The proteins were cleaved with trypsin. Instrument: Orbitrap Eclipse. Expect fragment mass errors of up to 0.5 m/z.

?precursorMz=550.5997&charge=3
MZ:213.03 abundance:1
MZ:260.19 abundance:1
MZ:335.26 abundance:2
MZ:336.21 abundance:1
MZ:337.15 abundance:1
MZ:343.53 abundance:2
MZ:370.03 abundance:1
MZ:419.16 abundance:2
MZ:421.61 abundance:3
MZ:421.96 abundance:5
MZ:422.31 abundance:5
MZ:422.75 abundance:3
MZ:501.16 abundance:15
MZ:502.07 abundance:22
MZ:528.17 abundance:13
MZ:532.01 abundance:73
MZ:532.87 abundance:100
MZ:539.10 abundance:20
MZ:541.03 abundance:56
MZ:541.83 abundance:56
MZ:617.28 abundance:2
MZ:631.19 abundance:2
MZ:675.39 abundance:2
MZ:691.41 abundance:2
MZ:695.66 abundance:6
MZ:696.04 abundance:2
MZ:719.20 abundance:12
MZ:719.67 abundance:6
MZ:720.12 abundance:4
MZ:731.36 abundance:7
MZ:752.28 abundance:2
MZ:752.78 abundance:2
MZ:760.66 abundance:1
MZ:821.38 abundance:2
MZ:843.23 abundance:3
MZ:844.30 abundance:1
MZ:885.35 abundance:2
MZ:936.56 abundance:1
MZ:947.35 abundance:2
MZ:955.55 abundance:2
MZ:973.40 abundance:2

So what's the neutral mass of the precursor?
1648.777 Da, calculated as (m/z − 1.00728) × 3.

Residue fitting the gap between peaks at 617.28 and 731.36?
Measured gap 114.08 versus residue mass 114.04: a match to asparagine (N).

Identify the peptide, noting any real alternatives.
- KKDESDSENDIEIK - 99%

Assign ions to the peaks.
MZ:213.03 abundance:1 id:none
MZ:260.19 abundance:1 id:none
MZ:335.26 abundance:2 id:none
MZ:336.21 abundance:1 id:none
MZ:337.15 abundance:1 id:none
MZ:343.53 abundance:2 id:none
MZ:370.03 abundance:1 id:none
MZ:419.16 abundance:2 id:none
MZ:421.61 abundance:3 id:none
MZ:421.96 abundance:5 id:none
MZ:422.31 abundance:5 id:none
MZ:422.75 abundance:3 id:none
MZ:501.16 abundance:15 id:b4
MZ:502.07 abundance:22 id:none
MZ:528.17 abundance:13 id:none
MZ:532.01 abundance:73 id:y9(2+)
MZ:532.87 abundance:100 id:none
MZ:539.10 abundance:20 id:none
MZ:541.03 abundance:56 id:none
MZ:541.83 abundance:56 id:none
MZ:617.28 abundance:2 id:y5
MZ:631.19 abundance:2 id:none
MZ:675.39 abundance:2 id:none
MZ:691.41 abundance:2 id:none
MZ:695.66 abundance:6 id:b12(2+)
MZ:696.04 abundance:2 id:none
MZ:719.20 abundance:12 id:none
MZ:719.67 abundance:6 id:none
MZ:720.12 abundance:4 id:none
MZ:731.36 abundance:7 id:y6
MZ:752.28 abundance:2 id:none
MZ:752.78 abundance:2 id:none
MZ:760.66 abundance:1 id:none
MZ:821.38 abundance:2 id:none
MZ:843.23 abundance:3 id:none
MZ:844.30 abundance:1 id:none
MZ:885.35 abundance:2 id:none
MZ:936.56 abundance:1 id:none
MZ:947.35 abundance:2 id:y8
MZ:955.55 abundance:2 id:none
MZ:973.40 abundance:2 id:none

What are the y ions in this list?
y5, y6, y8 and y9.

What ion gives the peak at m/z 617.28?
It is y5 at m/z 617.28: the last 5 residues (DIEIK), charge 1+.